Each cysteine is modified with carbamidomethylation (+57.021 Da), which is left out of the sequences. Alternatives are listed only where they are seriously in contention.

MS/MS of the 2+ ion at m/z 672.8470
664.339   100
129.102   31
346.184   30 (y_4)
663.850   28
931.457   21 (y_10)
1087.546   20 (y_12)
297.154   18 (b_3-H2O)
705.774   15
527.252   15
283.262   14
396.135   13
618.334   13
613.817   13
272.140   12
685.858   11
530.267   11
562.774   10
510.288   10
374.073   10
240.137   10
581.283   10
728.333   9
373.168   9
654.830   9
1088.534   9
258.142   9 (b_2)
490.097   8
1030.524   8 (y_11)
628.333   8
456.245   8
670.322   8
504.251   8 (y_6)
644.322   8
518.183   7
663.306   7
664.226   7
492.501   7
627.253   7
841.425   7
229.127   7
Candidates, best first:
* EKGVDAQIASGGGR | 90%
Mods: none; Theoretical neutral mass: 1343.6793 Da; Error: +0.1 ppm; Bond coverage: 5 of 13; Source protein: 2,3-bisphosphoglycerate-independent phosphoglycerate mutase (L484_022764, W9SCE4); Residues: 193-206; Order not shown by the fragments: E1-K2, D5-I8, A9-S10, G11-R14

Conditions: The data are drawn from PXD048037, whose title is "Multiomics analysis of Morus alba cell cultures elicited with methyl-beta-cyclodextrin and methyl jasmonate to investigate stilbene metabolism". The sample was obtained from Morus alba. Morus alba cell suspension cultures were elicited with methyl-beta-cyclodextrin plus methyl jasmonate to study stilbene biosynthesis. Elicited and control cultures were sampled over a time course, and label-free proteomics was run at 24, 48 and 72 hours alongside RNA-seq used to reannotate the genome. Proteins were subjected to digestion with trypsin. The instrument was 6550 iFunnel Q-TOF LC/MS, and the fragmentation method was CID.